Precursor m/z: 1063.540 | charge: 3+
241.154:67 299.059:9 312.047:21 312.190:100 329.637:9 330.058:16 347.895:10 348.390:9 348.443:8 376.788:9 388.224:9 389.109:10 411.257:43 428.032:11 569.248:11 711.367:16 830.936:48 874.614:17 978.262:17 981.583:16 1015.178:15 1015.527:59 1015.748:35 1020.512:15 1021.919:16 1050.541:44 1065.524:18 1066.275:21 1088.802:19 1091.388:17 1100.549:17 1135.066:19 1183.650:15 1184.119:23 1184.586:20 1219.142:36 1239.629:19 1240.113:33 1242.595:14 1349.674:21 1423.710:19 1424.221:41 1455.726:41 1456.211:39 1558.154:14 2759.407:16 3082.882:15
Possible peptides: {"(fo)-LVAVDNAPQDVRRPTPPPM(ox)PAVASGDVDLF": 0.40, "something unlisted": 0.60}
Peak assignments:
312.190  b3
241.154  b2
830.936  b15++
411.257  b4
1455.726  b28++
1219.142  b23++
1239.629  y23++
711.367  b7

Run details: Source species: Caulobacter vibrioides NA1000. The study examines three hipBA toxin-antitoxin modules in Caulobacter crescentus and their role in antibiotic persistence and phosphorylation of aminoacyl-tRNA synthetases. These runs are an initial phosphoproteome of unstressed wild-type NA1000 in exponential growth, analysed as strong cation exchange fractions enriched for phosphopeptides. Sample conditions: strain: NA1000; material: cells; genotype: wild type; time: exponential phase; medium: PYE; extract: SCX fraction, IMAC phosphopeptide enrichment. The proteins underwent trypsin digestion. MS2 spectra: HCD, acquired on Q Exactive.